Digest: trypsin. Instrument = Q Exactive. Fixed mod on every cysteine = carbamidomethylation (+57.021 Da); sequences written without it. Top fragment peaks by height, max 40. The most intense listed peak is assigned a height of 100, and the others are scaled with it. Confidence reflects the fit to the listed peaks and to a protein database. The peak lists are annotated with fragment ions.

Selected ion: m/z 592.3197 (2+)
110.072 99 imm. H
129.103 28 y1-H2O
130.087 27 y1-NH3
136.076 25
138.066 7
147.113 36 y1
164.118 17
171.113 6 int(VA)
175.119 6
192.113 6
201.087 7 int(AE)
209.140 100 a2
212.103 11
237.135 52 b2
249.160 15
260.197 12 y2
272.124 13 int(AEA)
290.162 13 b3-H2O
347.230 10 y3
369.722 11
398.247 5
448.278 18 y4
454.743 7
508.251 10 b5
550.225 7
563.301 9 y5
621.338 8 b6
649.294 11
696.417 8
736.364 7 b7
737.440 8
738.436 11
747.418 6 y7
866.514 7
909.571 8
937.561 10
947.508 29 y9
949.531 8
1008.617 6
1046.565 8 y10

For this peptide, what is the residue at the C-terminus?
Lysine [K].

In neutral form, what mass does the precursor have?
The value is 1182.625 Da, the product of (m/z − 1.00728) and 2.

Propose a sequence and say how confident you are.
1. HVAEAIDTSLK: firm

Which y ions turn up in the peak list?
y1, y2, y3, y4, y5, y7, y9 and y10.

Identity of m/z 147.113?
The ion observed at m/z 147.113 is y1. It represents the last residue (K), charge 1+.

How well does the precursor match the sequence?
Theoretical m/z 592.3195; mass error +0.3 ppm.